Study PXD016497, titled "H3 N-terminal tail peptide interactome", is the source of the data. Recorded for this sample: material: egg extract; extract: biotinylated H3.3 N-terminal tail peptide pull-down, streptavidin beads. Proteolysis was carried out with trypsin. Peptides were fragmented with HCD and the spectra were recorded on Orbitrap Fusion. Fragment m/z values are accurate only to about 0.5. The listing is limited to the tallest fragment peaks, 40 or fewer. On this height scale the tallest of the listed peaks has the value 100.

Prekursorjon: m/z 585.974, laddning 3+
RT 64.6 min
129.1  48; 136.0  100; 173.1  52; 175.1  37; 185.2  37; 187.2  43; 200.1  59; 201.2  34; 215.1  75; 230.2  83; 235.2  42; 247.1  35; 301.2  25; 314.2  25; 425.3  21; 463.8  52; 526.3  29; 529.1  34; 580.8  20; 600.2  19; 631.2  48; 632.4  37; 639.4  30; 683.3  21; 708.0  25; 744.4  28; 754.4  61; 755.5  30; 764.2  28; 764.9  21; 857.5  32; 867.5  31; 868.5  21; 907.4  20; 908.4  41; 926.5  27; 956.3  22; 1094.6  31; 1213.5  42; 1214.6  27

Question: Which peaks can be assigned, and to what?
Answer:
mz,ion
175.1,y1
425.3,y3
526.3,y4
639.4,y5
754.4,y6
867.5,y7
1213.5,y10
764.2,y13^2
230.2,b2
755.5,y6 iso1
868.5,y7 iso1
1214.6,y10 iso1

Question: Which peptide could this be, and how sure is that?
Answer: TQITVCDQLDLTHLR
Confidence in the match: 99%
Could also be: nothing close

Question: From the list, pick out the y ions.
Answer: y1, y3, y4, y5, y6, y7, y10 and y13.

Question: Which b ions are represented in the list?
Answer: b2.

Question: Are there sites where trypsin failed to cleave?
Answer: The peptide contains none.